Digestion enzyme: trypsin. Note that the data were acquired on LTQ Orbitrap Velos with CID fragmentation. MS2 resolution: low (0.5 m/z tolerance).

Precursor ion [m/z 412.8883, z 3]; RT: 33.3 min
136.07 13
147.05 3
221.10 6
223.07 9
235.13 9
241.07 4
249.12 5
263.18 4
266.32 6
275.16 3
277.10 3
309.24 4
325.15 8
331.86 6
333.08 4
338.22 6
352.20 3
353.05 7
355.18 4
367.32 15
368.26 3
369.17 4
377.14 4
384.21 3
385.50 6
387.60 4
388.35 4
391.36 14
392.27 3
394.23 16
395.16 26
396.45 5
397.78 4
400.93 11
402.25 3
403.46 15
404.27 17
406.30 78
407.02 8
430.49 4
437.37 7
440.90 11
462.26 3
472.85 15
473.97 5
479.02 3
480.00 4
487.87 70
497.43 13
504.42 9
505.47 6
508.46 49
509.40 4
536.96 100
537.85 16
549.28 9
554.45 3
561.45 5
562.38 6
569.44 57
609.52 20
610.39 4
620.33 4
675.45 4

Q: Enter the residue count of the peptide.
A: A total of 11 residues.

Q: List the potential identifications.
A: VYDELLGGDKK
P(correct): 0.85

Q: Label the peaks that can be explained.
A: 147.05 = y1 | 275.16 = y2 | 504.42 = y5 | 487.87 = y9++ | 569.44 = y10++ | 263.18 = b2 | 620.33 = b5 | 367.32 = b6++ | 472.85 = b9-H2O++ | 536.96 = b10-H2O++ | 235.13 = a2 | 136.07 = imm Y

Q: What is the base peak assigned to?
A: The annotation at m/z 536.96 is b10-H2O++, which stands for the first 10 residues (VYDELLGGDK), charge 2+ after loss of water.

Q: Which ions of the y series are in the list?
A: y1, y2, y5, y9 and y10.

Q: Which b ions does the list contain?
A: b2, b5 and b6.

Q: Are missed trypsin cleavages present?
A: 1 missed: after K10.